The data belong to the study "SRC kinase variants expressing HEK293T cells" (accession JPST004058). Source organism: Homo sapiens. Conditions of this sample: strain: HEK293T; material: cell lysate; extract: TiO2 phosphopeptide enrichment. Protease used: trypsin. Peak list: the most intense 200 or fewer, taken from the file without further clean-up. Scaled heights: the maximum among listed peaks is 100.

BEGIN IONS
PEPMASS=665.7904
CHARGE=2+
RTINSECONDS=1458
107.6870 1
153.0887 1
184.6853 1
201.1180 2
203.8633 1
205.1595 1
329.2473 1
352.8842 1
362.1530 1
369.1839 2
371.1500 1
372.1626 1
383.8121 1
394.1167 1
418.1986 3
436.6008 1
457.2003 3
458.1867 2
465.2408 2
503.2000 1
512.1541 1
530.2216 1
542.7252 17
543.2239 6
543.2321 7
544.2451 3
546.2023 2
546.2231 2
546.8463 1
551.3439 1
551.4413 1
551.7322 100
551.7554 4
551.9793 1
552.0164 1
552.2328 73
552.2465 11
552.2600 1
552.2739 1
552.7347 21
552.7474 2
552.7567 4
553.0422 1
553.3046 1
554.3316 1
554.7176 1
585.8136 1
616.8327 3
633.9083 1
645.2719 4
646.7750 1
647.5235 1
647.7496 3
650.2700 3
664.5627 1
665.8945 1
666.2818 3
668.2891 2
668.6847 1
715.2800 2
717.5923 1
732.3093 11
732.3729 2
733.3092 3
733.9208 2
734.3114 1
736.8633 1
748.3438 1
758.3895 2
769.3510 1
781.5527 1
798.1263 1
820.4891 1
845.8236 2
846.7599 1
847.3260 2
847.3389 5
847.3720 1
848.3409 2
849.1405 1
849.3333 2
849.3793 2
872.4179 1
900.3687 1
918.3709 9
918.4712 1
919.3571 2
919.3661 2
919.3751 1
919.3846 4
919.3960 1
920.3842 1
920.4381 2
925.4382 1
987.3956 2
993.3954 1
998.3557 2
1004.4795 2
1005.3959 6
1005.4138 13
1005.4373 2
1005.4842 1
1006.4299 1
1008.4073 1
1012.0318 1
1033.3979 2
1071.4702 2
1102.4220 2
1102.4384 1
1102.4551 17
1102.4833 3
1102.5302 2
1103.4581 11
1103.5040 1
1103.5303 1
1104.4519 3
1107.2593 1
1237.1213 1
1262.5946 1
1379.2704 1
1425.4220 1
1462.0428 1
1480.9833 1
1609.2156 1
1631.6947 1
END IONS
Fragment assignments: 458.1867 int PSADS | 503.2000 y8++ | 542.7252 y9-H2O++ | 543.2239 y9-H2O++ M+1 | 543.2321 y9-H2O++ M+1 | 546.2023 y3 | 551.7322 y9++ | 645.2719 y4 | 668.2891 b7-H2O | 715.2800 y5-NH3 | 732.3093 y5 | 733.3092 y5 M+1 | 734.3114 y5 M+2 | 847.3389 y6 | 848.3409 y6 M+1 | 900.3687 y7-H2O | 918.3709 y7 | 919.3661 y7 M+1 | 987.3956 y8-H2O | 1005.3959 y8 | 1102.4551 y9 | 1103.4581 y9 M+1 | 1104.4519 y9 M+2
Best candidate: DLPSADSVQY(ph)R
Match confidence: 99%
Mods: phosphorylation on Y10
Mass error: +4.5 ppm
Matched intensity: 48%
Backbone bonds with an ion: 7 of 10
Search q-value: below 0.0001
From protein: Nuclear pore complex protein Nup205 (NUP205, Q92621)
Protein positions: 572-582